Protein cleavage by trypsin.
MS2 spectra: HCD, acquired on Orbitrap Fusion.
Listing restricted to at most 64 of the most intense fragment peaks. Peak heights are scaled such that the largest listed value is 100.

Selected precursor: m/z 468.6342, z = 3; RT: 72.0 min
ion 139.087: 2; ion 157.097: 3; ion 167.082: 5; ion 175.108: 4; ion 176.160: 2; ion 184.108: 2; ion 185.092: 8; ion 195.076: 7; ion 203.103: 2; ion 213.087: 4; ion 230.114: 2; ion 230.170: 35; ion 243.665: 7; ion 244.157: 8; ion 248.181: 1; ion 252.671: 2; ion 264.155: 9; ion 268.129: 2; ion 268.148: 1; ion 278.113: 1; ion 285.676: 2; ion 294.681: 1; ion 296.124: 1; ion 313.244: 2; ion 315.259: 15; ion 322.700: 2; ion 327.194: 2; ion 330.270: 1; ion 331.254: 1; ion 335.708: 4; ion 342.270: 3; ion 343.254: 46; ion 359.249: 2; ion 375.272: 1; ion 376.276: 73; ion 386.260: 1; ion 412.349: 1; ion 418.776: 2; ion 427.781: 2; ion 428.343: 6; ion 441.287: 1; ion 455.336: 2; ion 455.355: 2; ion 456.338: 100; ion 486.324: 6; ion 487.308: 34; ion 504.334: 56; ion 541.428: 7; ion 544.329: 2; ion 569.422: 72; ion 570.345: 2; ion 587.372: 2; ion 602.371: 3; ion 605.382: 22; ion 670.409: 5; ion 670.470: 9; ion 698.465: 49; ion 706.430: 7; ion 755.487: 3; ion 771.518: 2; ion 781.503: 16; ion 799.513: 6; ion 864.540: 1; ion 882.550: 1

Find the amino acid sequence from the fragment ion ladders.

The precursor's neutral mass is 1402.881 Da, given m/z 468.6342 and charge 3+.

y series | from C-terminus | start H2O + H+ (19.018):
y1 376.276: +357.258 = K(+229.16)
y2 504.334: +128.058 = Q
y3 605.382: +101.048 = T
y4 706.430: +101.048 = T
From the end of the y ladder to the whole peptide (MH+): 697.46 = a gap of unknown composition

In the b series, reading runs from the N-terminus and begins at a proton (1.007):
b1 343.254: +342.247 = L/I with the terminal +229.16
b2 456.338: +113.084 = L/I
b3 569.422: +113.084 = L/I
b4 698.465: +129.043 = E
b5 799.513: +101.048 = T
Beyond the last b ion, up to the whole peptide (MH+, less water): 586.36 = a gap of unknown composition

Matched peptide: (tmt)-ILLETTQK(tmt). Calculated mass: 1402.880 Da. The steps do not tell L from I, so the letters chosen there are not shown by the ladders.

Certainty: confident
Interpreted peaks:
- int(TT-CO), 175.108
- int(TT-H2O), 185.092
- int(TT), 203.103
- int(TQ), 230.114
- tag ion, 230.170
- y2-NH3 2+, 244.157
- y2 2+, 252.671
- y3-NH3 2+, 294.681
- a1, 315.259
- b1, 343.254
- y1-NH3, 359.249
- y1, 376.276
- a2, 428.343
- b2, 456.338
- y2-H2O, 486.324
- y2-NH3, 487.308
- y2, 504.334
- a3, 541.428
- b3, 569.422
- y3-H2O, 587.372
- y3, 605.382
- a4, 670.470
- b4, 698.465
- y4, 706.430
- a5, 771.518
- b5-H2O, 781.503
- b5, 799.513
- b6-H2O, 882.550